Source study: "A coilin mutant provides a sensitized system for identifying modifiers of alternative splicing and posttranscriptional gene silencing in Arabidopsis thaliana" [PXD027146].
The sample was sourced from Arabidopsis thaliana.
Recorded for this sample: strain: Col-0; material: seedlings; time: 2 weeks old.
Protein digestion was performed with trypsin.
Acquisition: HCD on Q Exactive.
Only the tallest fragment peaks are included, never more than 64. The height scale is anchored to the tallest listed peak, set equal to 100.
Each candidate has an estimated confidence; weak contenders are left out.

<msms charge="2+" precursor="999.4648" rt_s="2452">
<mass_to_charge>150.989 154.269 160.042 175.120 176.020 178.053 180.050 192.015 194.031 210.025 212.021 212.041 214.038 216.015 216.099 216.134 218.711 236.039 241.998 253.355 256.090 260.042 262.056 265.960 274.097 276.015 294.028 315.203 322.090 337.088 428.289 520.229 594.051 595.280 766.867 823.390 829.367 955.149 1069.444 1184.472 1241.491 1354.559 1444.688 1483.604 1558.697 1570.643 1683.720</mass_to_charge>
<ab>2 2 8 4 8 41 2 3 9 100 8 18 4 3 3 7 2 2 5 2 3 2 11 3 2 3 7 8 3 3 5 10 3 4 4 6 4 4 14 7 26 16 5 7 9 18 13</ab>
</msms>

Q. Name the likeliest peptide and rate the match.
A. {"SKVISELGDSAFEDQC(+57.02)GR": "99%"}

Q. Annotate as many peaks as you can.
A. 175.120: y1 | 520.229: y4 | 1069.444: y9 | 1184.472: y10 | 1241.491: y11 | 1354.559: y12 | 1483.604: y13 | 1570.643: y14 | 1683.720: y15 | 216.134: b2 | 315.203: b3 | 428.289: b4

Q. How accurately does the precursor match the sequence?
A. The m/z calculates to 999.4653, so the error is -0.5 ppm.

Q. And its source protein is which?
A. Beta carbonic anhydrase 1, chloroplastic (BCA1, P27140), residues 262 to 279 (shared; other genes: 2).

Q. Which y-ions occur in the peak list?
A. y1, y4, y9, y10, y11, y12, y13, y14 and y15.

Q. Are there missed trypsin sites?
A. n = 1; after K2.